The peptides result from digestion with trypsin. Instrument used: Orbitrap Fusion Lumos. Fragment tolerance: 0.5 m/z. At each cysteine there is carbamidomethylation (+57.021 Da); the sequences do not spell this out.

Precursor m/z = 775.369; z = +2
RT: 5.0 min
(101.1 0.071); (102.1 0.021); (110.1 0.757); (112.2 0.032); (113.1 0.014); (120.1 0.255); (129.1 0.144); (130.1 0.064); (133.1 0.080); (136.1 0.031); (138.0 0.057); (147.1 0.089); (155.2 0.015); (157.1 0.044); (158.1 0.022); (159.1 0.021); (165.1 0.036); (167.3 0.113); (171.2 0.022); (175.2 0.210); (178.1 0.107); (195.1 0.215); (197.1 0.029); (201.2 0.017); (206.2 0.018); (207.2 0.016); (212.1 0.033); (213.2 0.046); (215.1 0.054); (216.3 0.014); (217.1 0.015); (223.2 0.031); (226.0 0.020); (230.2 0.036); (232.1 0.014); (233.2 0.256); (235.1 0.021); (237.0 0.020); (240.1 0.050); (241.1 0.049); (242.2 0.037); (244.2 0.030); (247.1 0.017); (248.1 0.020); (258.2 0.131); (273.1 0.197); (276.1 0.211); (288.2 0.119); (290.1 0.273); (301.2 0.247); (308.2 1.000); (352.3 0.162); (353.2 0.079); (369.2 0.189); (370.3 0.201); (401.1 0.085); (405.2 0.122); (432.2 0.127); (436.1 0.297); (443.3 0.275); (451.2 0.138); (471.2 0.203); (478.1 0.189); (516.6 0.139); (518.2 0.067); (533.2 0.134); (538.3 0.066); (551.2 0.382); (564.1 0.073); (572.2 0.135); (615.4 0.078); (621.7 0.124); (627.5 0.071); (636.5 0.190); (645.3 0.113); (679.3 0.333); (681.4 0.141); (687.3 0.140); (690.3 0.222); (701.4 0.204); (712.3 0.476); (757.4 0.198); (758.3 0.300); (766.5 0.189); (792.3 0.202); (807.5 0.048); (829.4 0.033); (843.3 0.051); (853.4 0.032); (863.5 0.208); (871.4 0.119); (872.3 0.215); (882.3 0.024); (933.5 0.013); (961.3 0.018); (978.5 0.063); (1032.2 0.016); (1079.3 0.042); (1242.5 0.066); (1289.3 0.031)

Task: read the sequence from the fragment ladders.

Neutral precursor mass: 1548.723 Da, from m/z 775.369 at charge 2+.

y series | from C-terminus | start H2O + H+ (19.018):
y1 147.1: +128.1 = K/Q
y2 276.1: +129.0 = E
y3 436.1: +160.0 = C(+57.02)
y4 551.2: +115.1 = D
y5 679.3: +128.1 = K/Q
y6 792.3: +113.0 = L/I
y7 863.5: +71.2 = A
y8 978.5: +115.0 = D
y10 1242.5: +264.0 = possibly T + Y
Gap between the last y ion and the whole peptide (MH+): 307.2 = possibly C(+57.02) + F, or C(+57.02) + M(+15.99)

From a start of one proton (1.007), the b ions read from the N-terminal end:
b2 171.2: +170.2 = possibly A + V, or G + L/I
b3 308.2: +137.0 = H
b4 471.2: +163.0 = Y
b5 572.2: +101.0 = T
b6 687.3: +115.1 = D
b7 758.3: +71.0 = A
b8 871.4: +113.1 = L/I

What the steps support is {170.2}HYTDAL(K/Q)DCE(K/Q); they leave the rest open. L stands for leucine or isoleucine, which have the same mass.

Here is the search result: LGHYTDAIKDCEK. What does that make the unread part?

170.2 = LG (calculated 170.106)
Total: 1548.724 Da calculated, 1548.723 Da from the precursor.

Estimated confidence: near certain, 99%
Fragment annotation: 308.2 b3; 110.1 immonium H; 551.2 y4; 679.3 y5; 758.3 b7; 436.1 y3; 443.3 a4; 290.1 b3-H2O; 690.3 y11++; 276.1 y2; 863.5 y7; 471.2 b4; 792.3 y6; 766.5 p-H2O++; 129.1 y1-H2O; 687.3 b6; 572.2 b5; 533.2 y4-H2O; 258.2 y2-H2O; 432.2 y7++; 621.7 y10++; 871.4 b8; 147.1 y1; 1242.5 y10; 978.5 y8; 853.4 b8-H2O; 136.1 immonium Y; 171.2 b2